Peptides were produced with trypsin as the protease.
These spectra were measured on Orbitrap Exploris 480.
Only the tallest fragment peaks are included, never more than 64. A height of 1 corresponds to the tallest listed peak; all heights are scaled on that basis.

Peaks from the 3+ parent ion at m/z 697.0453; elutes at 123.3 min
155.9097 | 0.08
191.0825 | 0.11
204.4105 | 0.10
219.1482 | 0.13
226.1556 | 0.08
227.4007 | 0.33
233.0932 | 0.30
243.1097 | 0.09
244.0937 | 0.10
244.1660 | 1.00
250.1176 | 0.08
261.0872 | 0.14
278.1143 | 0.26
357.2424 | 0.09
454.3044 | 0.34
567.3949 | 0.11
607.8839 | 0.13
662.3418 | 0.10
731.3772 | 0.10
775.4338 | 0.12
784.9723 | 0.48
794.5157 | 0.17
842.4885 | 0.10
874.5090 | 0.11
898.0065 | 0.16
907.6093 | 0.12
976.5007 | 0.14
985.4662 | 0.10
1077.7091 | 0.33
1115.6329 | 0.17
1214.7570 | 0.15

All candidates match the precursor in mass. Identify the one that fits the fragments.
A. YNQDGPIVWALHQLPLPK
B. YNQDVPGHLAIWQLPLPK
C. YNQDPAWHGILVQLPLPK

The answer is C, YNQDPAWHGILVQLPLPK. Compare the matched b and y ions: 6 for A, 6 for B and 11 for C.

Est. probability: 0.99
Fragment assignments: 244.1660 (y2+), 454.3044 (y4+), 567.3949 (y5+), 794.5157 (y7+), 907.6093 (y8+), 1077.7091 (y10+), 1214.7570 (y11+), 607.8839 (y11++), 784.9723 (y14++), 842.4885 (y15++), 278.1143 (b2+), 226.1556 (y2-H2O+), 898.0065 (y16-NH3++), 261.0872 (b2-NH3+), 250.1176 (a2+), 243.1097 (NQ internal), 244.0937 (QD internal), 662.3418 (PAWHGI internal)